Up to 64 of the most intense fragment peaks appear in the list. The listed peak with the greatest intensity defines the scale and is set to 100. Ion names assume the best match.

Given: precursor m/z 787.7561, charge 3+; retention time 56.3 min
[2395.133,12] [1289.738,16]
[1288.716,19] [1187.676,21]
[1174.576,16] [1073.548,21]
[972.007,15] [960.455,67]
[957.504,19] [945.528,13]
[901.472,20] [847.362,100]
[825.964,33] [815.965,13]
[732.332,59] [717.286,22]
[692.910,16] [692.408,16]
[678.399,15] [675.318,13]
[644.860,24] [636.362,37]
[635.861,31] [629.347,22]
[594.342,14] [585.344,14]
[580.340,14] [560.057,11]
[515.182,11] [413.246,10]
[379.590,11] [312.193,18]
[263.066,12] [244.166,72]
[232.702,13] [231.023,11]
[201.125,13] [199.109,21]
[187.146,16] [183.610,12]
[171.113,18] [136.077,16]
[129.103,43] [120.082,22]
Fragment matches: 244.17 y2, 675.32 y6, 732.33 y7, 847.36 y8, 960.46 y9, 1073.55 y10, 1174.58 y11, 199.11 b2, 312.19 b3, 413.25 b4, 945.53 b9, 1187.68 b11, 594.34 b11^2, 1288.72 b12, 644.86 b12^2, 129.10 y1-H2O, 635.86 b12-H2O^2, 692.41 b13-H2O^2, 171.11 a2, 201.13 int(SI), 120.08 imm. F, 636.36 b12-H2O^2 iso1, 692.91 b13-H2O^2 iso1
Suggested sequence: TPLTSIKGFLETLLDGAMNDPK - 99%
Calculated mass: 2360.2297 Da
Bond coverage: 11 of 21
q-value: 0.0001
Protein: histidine kinase (SAMN02745219_00661, A0A1M6CFJ7)

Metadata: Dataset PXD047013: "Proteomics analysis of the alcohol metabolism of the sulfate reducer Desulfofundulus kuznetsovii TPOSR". Species: Desulfofundulus sp. TPOSR. The sample: strain: TPOSR (DSM 110707); genome: GCF_011393055.1; material: cells; treatment: lactate (20 mM) as electron donor; time: mid-exponential phase. Digestion: trypsin. Instrument: Orbitrap Exploris 480; fragmentation: HCD.